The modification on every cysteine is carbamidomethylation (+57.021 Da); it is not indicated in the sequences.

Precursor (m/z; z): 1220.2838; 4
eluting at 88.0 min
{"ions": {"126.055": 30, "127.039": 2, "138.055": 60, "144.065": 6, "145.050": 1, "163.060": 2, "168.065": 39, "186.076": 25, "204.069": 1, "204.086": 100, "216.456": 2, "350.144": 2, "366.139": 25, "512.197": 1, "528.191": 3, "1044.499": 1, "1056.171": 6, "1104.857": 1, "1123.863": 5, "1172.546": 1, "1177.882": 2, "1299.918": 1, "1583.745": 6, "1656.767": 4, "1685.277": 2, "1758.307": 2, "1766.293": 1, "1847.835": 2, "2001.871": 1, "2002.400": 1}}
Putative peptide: no confident match
Measured neutral mass: 4877.106 Da

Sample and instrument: Species: Homo sapiens. The sample: material: brain tissue; clinical group: idiopathic Parkinson's disease. Cleaved with trypsin. Note that the data were acquired on Q Exactive HF with HCD fragmentation.